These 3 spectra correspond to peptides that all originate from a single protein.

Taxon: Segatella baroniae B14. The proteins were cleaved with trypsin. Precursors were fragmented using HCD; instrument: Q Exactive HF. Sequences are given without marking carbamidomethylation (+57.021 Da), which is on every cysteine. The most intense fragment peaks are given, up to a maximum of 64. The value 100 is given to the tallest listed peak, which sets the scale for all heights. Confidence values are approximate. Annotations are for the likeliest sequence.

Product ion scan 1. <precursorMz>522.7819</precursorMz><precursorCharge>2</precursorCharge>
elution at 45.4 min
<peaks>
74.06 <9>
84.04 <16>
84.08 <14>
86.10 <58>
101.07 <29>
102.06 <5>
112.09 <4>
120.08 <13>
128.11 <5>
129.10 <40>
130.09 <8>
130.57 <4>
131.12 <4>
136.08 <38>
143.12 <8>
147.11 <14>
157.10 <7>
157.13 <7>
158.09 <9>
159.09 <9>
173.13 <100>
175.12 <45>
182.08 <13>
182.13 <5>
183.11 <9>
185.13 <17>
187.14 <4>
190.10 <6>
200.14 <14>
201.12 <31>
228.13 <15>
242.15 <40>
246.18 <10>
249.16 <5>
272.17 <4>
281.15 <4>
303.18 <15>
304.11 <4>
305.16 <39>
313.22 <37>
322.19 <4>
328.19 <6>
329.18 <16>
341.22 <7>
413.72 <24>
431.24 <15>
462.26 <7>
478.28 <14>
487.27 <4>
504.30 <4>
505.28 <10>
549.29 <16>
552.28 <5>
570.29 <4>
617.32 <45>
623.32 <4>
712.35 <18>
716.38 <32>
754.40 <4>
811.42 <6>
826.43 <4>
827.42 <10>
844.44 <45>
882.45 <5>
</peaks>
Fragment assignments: y1 175.12, y3 303.18, y4 431.24, y5 617.32, y6 716.38, y7 844.44, b2 201.12, b3 329.18, y1-NH3 158.09, y7-NH3 827.42, b2-H2O 183.11, a1 74.06, a2 173.13, immonium Q-NH3 84.04, immonium Q 101.07, immonium R-NH3 112.09, immonium W 159.09
Sequence: TVQVWQGAR
ID confidence: 0.99

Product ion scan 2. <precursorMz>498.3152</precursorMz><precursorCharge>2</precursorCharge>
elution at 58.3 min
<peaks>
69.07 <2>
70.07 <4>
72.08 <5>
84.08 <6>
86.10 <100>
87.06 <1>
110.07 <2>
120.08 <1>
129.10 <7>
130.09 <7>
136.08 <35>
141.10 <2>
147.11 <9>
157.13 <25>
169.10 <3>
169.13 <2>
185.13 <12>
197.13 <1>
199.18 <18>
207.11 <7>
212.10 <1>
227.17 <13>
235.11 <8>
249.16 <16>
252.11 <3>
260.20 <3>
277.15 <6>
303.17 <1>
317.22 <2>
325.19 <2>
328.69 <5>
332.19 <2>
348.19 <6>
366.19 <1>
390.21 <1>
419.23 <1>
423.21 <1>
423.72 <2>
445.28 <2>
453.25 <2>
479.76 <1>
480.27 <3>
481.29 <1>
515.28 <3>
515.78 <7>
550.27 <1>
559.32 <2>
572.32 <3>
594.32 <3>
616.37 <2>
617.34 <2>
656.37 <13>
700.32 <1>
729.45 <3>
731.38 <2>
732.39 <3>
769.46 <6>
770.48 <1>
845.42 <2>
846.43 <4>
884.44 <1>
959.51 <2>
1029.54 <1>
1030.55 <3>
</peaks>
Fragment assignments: y1 147.11, y3 332.19, y4 445.28, y5 559.32, y6 656.37, y6^2 328.69, y7 769.46, b2 227.17, y1-H2O 129.10, y1-NH3 130.09, a2 199.18, int PN 212.10, int PNIQ 453.25, immonium P 70.07, immonium K-NH3 84.08, immonium L/I 86.10, immonium N 87.06
Sequence: IILPNIQGK
ID confidence: 0.99
Looks chimeric with: LAYIALNHNYGIK/3 at m/z 497.28, with b2 185.13, y2 260.20, y3 317.22, b3 348.19, y5 594.32, y6 731.38, y7 845.42, y9 1029.54

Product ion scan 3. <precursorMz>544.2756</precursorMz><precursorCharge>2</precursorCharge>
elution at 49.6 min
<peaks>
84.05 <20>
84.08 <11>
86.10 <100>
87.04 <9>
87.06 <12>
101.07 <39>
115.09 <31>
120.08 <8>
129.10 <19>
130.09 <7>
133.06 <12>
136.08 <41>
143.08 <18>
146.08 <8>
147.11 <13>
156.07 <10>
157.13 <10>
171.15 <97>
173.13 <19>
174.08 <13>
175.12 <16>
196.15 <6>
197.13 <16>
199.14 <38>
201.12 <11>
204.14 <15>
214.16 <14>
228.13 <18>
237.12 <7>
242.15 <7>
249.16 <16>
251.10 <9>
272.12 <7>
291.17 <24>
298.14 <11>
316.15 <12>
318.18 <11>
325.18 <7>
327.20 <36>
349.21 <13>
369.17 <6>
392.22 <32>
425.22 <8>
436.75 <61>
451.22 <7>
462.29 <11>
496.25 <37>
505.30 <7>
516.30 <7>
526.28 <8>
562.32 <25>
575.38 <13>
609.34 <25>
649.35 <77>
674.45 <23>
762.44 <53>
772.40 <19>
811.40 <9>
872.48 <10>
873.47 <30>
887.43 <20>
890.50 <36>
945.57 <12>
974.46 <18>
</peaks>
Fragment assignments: y1 175.12, y3 425.22, y4 496.25, y5 609.34, y6 772.40, y7 887.43, y8 974.46, b2 201.12, b3 316.15, b3-H2O 298.14, a2 173.13, immonium L/I 86.10, immonium Y 136.08
Sequence: LSDYIAYSR
ID confidence: 0.99
Looks chimeric with: VVQISGLTSGK/2 at m/z 544.82, with y1 147.11, b2 199.14, y2 204.14, y3 291.17, b3 327.20, y4 392.22, y5 505.30, y6 562.32, y7 649.35, y8 762.44, y9 890.50

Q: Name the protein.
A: DUF4838 domain-containing protein (PBR_1987, D8DWF5).

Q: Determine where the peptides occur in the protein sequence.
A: LSDYIAYSR (399-407), TVQVWQGAR (480-488), IILPNIQGK (529-537).

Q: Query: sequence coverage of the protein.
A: In residues: 27 of 552, or 5%.